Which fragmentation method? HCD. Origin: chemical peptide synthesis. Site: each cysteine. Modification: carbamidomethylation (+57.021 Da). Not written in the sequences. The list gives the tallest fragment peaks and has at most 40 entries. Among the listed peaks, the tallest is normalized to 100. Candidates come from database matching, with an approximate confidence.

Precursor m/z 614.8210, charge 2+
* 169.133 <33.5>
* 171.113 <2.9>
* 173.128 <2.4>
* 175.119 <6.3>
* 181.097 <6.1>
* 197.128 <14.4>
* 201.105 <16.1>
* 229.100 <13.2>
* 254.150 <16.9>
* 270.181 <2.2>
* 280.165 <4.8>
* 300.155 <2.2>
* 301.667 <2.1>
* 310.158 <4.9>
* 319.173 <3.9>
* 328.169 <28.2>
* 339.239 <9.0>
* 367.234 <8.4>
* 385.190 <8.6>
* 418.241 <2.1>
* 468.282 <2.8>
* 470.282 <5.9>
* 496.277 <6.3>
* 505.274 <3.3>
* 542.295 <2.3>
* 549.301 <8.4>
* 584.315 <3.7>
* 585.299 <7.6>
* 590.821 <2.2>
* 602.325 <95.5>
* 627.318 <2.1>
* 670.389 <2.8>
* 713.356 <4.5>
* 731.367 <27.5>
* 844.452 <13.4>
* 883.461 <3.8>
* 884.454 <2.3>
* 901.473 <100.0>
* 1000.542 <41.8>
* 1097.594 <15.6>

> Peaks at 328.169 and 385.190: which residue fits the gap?
The residue mass of glycine (G) is 57.021, which matches the gap of 57.021.

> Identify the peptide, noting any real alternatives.
MPVGLEPSVGSR
ID confidence: near certain

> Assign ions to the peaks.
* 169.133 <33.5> [internal PV-CO]
* 171.113 <2.9> [internal GL]
* 173.128 <2.4> [unknown]
* 175.119 <6.3> [y1]
* 181.097 <6.1> [unknown]
* 197.128 <14.4> [internal PV]
* 201.105 <16.1> [a2]
* 229.100 <13.2> [b2]
* 254.150 <16.9> [internal PVG]
* 270.181 <2.2> [internal VGL]
* 280.165 <4.8> [unknown]
* 300.155 <2.2> [internal GLE]
* 301.667 <2.1> [y6++]
* 310.158 <4.9> [b3-H2O]
* 319.173 <3.9> [y3]
* 328.169 <28.2> [b3]
* 339.239 <9.0> [unknown]
* 367.234 <8.4> [internal PVGL]
* 385.190 <8.6> [b4]
* 418.241 <2.1> [y4]
* 468.282 <2.8> [unknown]
* 470.282 <5.9> [unknown]
* 496.277 <6.3> [internal PVGLE]
* 505.274 <3.3> [y5]
* 542.295 <2.3> [unknown]
* 549.301 <8.4> [y11++]
* 584.315 <3.7> [y6-H2O]
* 585.299 <7.6> [y6-NH3]
* 590.821 <2.2> [unknown]
* 602.325 <95.5> [y6]
* 627.318 <2.1> [b6]
* 670.389 <2.8> [unknown]
* 713.356 <4.5> [y7-H2O]
* 731.367 <27.5> [y7]
* 844.452 <13.4> [y8]
* 883.461 <3.8> [y9-H2O]
* 884.454 <2.3> [y9-NH3]
* 901.473 <100.0> [y9]
* 1000.542 <41.8> [y10]
* 1097.594 <15.6> [y11]

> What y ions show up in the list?
y1, y3, y4, y5, y6, y7, y8, y9, y10 and y11.